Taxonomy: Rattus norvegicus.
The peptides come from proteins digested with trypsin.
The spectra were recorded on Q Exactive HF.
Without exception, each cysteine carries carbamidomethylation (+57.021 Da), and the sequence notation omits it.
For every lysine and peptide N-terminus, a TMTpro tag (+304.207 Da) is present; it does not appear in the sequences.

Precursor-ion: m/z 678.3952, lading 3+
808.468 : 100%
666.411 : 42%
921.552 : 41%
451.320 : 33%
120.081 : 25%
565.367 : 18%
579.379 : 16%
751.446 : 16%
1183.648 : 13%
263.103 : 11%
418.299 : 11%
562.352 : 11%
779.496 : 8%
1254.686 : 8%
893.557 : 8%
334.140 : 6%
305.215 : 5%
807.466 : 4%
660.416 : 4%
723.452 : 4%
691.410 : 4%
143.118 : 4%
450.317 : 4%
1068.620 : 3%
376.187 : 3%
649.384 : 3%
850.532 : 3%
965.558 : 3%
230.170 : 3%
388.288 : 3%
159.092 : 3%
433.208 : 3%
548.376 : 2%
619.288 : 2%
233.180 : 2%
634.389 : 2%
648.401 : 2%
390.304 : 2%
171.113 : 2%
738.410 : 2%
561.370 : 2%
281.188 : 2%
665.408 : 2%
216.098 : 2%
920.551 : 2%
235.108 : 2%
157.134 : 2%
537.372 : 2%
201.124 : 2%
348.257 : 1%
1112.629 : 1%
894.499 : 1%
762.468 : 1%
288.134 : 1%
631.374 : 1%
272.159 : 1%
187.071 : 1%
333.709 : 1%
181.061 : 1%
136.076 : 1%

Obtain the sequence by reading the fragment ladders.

The neutral mass calculated from the precursor m/z 678.3952 and charge 3+ is 2032.164 Da.

y ions, from the C-terminus, starting at water plus a proton (19.018):
y1 451.320: +432.302 = K(+304.21)
y2 579.379: +128.059 = Q
y3 666.411: +87.032 = S
y4 779.496: +113.085 = L/I
y5 850.532: +71.036 = A
y6 965.558: +115.026 = D
y7 1112.629: +147.071 = F
Intact peptide (MH+) less the final y ion: 920.54 = unidentified residues

b series, N-terminal residue first, counted from a proton (1.007):
b1 418.299: +417.292 = L/I with the terminal +304.21
b2 565.367: +147.068 = F
b3 751.446: +186.079 = W
b4 808.468: +57.022 = G
b5 921.552: +113.084 = L/I
b6 1068.620: +147.068 = F
b7 1183.648: +115.028 = D
b8 1254.686: +71.038 = A

Calculated mass 2032.164 Da; matched peptide LFWGIFDALSQK. The masses do not tell L from I, so that choice is not read from the ladders.

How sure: 99%
Assignments: 120.081 [imm(F)], 143.118 [int GI-CO], 159.092 [imm(W)], 171.113 [int GI], 187.071 [int DA], 201.124 [int LS], 216.098 [int SQ], 235.108 [int FD-CO], 263.103 [int FD], 272.159 [int ALS], 305.215 [intact tag], 333.709 [y3^2], 334.140 [int FDA], 376.187 [int IFD], 390.304 [a1], 418.299 [b1], 433.208 [int GIFD], 451.320 [y1], 537.372 [a2], 561.370 [y2-H2O], 562.352 [y2-NH3], 565.367 [b2], 579.379 [y2], 648.401 [y3-H2O], 649.384 [y3-NH3], 666.411 [y3], 723.452 [a3], 751.446 [b3], 762.468 [y4-NH3], 779.496 [y4], 808.468 [b4], 850.532 [y5], 893.557 [a5], 921.552 [b5], 965.558 [y6], 1068.620 [b6], 1112.629 [y7], 1183.648 [b7], 1254.686 [b8]